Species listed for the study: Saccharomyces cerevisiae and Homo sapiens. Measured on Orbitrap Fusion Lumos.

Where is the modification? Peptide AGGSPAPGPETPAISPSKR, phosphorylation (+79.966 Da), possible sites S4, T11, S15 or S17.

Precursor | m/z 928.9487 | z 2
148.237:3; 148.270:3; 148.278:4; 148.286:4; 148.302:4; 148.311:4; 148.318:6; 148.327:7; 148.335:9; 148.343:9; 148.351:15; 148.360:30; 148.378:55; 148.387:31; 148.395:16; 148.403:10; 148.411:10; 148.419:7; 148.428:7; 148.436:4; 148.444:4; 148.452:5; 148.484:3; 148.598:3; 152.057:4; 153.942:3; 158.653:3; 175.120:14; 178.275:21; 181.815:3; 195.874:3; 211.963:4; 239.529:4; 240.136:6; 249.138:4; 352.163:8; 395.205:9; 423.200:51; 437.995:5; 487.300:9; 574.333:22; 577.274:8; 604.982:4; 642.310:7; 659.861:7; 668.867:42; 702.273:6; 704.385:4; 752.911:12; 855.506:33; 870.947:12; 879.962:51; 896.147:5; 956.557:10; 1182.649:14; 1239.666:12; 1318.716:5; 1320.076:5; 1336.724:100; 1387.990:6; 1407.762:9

Compatible with y13^2+ at 668.867, y11 at 1182.649 and y13 at 1336.724: S4. Not compatible: T11. When tested against y13^2+ at 668.867, y8 at 855.506 and y13 at 1336.724, the placement at S4 holds and the placement at S15 does not. S4 accounts for y13^2+ at 668.867, y8 at 855.506 and y13 at 1336.724, which S17 cannot do. The peptide is AGGS(+79.97)PAPGPETPAISPSKR, with the modification on S4.

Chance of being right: 99%
Matched peaks:
y1 +R	175.12
y4 +PSK	487.30
y5 +S	574.33
y8 +PAI	855.51
y9 +T	956.56
y11 +PE	1182.65
y12 +G	1239.67
y13 +P	1336.72
y13^2+	668.87
y14 +A	1407.76
y14^2+	704.39
y15^2+ +P	752.91
y13-H2O	1318.72
y13-H2O^2+	659.86
b5-H3PO4	352.16
b6-H3PO4	423.20
b8-H3PO4	577.27
prec-H3PO4^2+	879.96